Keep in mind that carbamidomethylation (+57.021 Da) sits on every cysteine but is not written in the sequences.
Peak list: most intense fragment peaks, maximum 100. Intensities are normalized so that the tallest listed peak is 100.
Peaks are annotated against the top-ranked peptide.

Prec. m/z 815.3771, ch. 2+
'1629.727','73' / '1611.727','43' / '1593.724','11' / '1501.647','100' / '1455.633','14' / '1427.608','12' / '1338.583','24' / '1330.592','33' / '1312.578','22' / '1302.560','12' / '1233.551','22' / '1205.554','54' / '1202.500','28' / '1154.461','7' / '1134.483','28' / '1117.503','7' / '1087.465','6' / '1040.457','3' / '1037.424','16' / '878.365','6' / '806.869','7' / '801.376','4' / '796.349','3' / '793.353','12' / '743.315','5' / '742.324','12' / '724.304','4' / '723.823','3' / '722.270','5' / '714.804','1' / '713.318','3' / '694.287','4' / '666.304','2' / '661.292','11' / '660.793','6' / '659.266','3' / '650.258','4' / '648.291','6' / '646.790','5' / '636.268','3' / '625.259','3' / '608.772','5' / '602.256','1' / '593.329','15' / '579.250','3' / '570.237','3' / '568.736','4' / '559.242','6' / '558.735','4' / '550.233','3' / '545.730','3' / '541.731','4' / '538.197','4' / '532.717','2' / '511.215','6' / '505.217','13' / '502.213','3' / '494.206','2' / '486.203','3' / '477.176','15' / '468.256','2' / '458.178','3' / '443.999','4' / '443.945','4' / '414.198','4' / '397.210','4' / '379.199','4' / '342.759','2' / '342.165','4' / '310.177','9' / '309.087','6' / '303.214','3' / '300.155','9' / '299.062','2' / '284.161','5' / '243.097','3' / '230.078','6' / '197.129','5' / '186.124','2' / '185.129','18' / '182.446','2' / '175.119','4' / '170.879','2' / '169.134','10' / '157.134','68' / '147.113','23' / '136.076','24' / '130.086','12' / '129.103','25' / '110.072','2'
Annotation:
mz,ion
129.10,y1-H2O
130.09,y1-NH3
136.08,Imm-Y
147.11,y1
157.13,a2
185.13,b2
284.16,internal PVS
300.16,b3
310.18,y2
379.20,y3-H2O
397.21,y3
414.20,b4
550.23,y10-H2O++
559.24,y10++
593.33,y5
608.77,y11++
714.80,y13-NH3++
806.87,parent-NH3++
1037.42,b10
1117.50,y10
1134.48,b11
1205.55,a12
1233.55,b12
1302.56,b13-H2O
1312.58,y12-H2O
1330.59,y12
1427.61,y13-H2O
Suggested sequence: AIDNVGNVSEPVSYK plus a calcium ion in place of two protons (+37.947 Da), site not determined, highly likely
Source protein: Cadherin domain-containing protein (HMPREF9195_00103, A0AA87THL0); Position in protein: 300-314; Neutral mass: 1628.740 Da

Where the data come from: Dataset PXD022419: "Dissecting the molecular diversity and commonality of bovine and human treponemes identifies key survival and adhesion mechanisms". Sample details: material: cell pellet. The digest was prepared with trypsin. The spectra were recorded on Q Exactive.